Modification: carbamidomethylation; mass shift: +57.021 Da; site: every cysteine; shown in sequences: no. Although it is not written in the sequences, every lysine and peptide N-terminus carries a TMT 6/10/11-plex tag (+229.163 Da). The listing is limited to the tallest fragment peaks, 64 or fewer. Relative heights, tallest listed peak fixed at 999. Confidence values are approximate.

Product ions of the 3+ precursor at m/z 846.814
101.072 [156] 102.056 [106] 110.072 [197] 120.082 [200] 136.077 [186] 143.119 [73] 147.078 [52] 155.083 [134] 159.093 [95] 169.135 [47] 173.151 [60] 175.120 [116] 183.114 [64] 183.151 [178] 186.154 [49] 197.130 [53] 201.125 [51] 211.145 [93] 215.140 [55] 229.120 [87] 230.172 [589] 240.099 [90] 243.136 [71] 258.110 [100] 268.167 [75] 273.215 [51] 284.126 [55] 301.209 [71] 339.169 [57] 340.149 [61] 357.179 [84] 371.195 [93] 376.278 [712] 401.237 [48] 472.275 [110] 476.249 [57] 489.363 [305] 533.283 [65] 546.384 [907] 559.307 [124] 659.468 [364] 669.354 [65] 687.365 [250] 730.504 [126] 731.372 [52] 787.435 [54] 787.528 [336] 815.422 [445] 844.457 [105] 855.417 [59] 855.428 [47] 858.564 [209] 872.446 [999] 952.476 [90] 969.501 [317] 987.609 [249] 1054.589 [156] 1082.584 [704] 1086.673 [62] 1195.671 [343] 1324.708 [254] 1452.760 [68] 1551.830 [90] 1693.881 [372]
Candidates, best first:
#1 GNASQQGPLLEQVEAGAIGLK: uncertain
#2 GNASQQGPILEQVEAGAIGLK: uncertain
Mass alone cannot separate the I and L versions.
Fragment assignments for the first candidate:
m/z 376.278: y1
m/z 489.363: y2
m/z 546.384: y3
m/z 659.468: y4
m/z 730.504: y5
m/z 787.528: y6
m/z 858.564: y7
m/z 987.609: y8
m/z 1086.673: y9
m/z 401.237: b2
m/z 472.275: b3
m/z 559.307: b4
m/z 687.365: b5
m/z 815.422: b6
m/z 872.446: b7
m/z 969.501: b8
m/z 1082.584: b9
m/z 1195.671: b10
m/z 1324.708: b11
m/z 1452.760: b12
m/z 1551.830: b13
m/z 669.354: b5-H2O
m/z 855.417: b7-NH3
m/z 952.476: b8-NH3
m/z 787.435: a6
m/z 844.457: a7
m/z 1054.589: a9
m/z 155.083: internal GP
m/z 183.151: internal PL-CO
m/z 201.125: internal VE-CO
m/z 211.145: internal PL
m/z 215.140: internal LE-CO
m/z 229.120: internal VE
m/z 240.099: internal EQ-H2O
m/z 243.136: internal LE
m/z 258.110: internal EQ
m/z 268.167: internal GPL
m/z 339.169: internal EQV-H2O
m/z 357.179: internal EQV
m/z 371.195: internal LEQ
m/z 101.072: immonium Q
m/z 102.056: immonium E
m/z 230.172: intact tag

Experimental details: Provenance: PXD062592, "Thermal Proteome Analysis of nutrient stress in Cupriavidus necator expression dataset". Sampled organism(s): Cupriavidus necator H16. Cleavage enzyme: trypsin. For these measurements the instrument was Q Exactive. Multiply charged fragments may be listed at their singly charged m/z, since the data were charge-deconvoluted.